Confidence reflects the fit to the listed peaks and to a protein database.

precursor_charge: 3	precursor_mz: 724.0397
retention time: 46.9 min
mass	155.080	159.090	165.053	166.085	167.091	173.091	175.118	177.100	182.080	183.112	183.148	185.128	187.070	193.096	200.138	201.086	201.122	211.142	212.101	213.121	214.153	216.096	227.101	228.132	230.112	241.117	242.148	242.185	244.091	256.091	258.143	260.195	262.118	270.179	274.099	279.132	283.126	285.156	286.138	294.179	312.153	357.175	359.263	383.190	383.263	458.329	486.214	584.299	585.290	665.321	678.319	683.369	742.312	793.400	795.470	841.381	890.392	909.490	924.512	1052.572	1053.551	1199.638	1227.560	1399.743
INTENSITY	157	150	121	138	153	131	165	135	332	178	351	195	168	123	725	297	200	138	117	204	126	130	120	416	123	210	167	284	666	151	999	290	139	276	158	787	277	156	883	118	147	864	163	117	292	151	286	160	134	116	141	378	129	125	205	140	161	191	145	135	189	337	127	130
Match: [Carbamidomethyl]-VEAEVGESLFQEAHEVVLK
Match confidence: likely
Neutral mass: 2169.097 Da
Ions assigned: y2 260.195; y3 359.263; y4 458.329; y7 795.470; y8 924.512; y9 1052.572; y10 1199.638; y12 1399.743; y14²⁺ 793.400; b2 286.138; b3 357.175; b4 486.214; b5 585.290; y2-H2O 242.185; a2 258.143; internal GES-H2O 256.091; internal GES 274.099

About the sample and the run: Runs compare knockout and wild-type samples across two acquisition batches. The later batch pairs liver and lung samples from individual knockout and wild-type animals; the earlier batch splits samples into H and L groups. Digestion protease: trypsin. Peptide fragmentation: HCD.